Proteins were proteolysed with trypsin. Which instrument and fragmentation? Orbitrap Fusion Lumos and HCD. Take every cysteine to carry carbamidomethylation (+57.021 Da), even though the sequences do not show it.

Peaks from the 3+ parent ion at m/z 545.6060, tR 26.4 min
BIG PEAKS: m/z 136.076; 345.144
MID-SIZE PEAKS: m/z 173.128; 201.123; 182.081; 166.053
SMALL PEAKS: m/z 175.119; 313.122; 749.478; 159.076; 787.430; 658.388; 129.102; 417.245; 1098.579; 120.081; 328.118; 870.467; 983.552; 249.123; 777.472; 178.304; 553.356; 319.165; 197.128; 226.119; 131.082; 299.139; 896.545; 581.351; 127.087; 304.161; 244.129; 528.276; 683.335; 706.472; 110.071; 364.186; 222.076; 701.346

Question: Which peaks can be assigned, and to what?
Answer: y1+ at 175.119, y2+ at 304.161, y3+ at 417.245, y5+ at 658.388, y6+ at 787.430, b2+ at 159.076, b4+ at 345.144, b7+ at 701.346, y4-NH3+ at 528.276, y7-CH4SO+ at 870.467, y8-CH4SO+ at 983.552, y9-CH4SO+ at 1098.579, b7-H2O+ at 683.335, a2+ at 131.082

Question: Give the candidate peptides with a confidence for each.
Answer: TGADKDLM[Oxidation]ELQLER, probability 99%

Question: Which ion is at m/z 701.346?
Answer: At m/z 701.346: b7+, corresponding to the first 7 residues (TGADKDL), charge 1+.

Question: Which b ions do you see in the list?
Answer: b2, b4 and b7.

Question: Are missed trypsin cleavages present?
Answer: 1: after K5.